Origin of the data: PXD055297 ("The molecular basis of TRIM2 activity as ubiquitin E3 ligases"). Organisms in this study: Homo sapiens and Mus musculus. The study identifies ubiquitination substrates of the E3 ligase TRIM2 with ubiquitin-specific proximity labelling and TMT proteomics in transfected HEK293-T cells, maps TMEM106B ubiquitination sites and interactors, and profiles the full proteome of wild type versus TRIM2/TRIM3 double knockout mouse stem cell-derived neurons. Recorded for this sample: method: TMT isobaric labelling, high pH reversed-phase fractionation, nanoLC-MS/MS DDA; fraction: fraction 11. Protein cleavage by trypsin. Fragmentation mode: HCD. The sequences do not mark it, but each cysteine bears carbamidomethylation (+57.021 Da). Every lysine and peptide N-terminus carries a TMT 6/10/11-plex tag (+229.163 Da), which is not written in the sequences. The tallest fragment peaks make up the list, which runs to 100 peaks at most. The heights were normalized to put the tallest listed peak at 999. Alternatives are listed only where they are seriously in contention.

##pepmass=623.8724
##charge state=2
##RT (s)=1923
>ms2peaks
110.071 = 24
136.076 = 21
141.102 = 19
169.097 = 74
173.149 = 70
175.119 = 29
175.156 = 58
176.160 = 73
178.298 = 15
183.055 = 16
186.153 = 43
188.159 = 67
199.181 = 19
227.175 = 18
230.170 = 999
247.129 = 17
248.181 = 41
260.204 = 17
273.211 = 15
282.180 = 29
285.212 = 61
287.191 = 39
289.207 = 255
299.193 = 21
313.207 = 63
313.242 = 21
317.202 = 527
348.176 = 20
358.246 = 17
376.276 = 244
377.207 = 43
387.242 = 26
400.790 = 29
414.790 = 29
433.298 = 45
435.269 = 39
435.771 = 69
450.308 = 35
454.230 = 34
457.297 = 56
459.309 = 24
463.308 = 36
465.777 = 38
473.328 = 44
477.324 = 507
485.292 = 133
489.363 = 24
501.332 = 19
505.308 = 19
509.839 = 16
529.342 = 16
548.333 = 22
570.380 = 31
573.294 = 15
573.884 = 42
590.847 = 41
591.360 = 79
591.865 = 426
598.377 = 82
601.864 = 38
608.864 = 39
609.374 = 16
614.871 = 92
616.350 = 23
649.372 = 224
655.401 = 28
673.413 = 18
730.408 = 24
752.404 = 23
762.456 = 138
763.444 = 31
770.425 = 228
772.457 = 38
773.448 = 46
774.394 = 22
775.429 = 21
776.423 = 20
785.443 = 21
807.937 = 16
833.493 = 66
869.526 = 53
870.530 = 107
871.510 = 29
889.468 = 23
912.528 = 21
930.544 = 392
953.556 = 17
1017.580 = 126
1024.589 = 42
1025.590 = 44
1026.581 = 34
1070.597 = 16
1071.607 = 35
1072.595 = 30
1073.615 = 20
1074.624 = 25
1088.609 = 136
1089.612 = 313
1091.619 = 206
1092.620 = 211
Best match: SPALGDTK, confident
PTMs: only the fixed ones | Chemical formula: C49[13C]8H97N11[15N]2O17 | Calculated mass: 1245.7334 Da | Share of listed intensity explained: 52% | Bond coverage: 7 of 7 | Organism: Mus musculus | Precursor neutral mass: 1245.730 Da | Order not shown by the fragments: none
Annotation:
376.276	y1
477.324	y2
649.372	y4
762.456	y5
833.493	y6
930.544	y7
465.777	y7^2
317.202	b1
485.292	b3
598.377	b4
655.401	b5
770.425	b6
459.309	y2-H2O
912.528	y7-H2O
289.207	a1
457.297	a3
570.380	a4
614.871	p-H2O^2
282.180	internal PAL
454.230	internal PALGD
230.170	tag ion